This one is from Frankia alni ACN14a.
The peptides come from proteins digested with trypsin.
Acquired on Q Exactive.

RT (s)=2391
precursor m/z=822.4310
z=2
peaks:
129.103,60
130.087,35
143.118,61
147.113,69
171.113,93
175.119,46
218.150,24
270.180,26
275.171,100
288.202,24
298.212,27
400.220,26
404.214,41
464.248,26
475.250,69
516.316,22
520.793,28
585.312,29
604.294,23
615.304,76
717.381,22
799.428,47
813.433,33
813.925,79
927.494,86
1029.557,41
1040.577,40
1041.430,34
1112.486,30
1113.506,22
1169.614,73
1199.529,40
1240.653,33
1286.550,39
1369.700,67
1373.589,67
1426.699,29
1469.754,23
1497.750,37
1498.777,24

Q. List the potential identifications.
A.
* RLETDLAQLEAEGAK, 0.99

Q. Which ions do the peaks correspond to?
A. 275.17 = y3 | 927.49 = b8 | 813.93 = p-NH3²⁺ | 615.30 = b5 | 1169.61 = b10 | 475.25 = y5 | 147.11 = y1 | 1369.70 = b12 | 129.10 = y1-H2O | 799.43 = b7 | 404.21 = y4 | 1029.56 = y10 | 1040.58 = b9 | 1497.75 = b14 | 130.09 = y1-NH3 | 1240.65 = b11 | 813.43 = p-H2O²⁺ | 1426.70 = b13 | 585.31 = b10²⁺ | 520.79 = b9²⁺ | 464.25 = b8²⁺ | 400.22 = b7²⁺ | 218.15 = y2 | 1469.75 = y14-H2O | 604.29 = y6 | 717.38 = y7

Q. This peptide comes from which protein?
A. DNA-directed RNA polymerase subunit beta' (rpoC, Q0RRS9), residues 176 to 190.

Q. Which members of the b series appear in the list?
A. b5, b7, b8, b9, b10, b11, b12, b13 and b14.

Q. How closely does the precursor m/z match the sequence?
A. The deviation from the calculated m/z of 822.4336 is -3.1 ppm.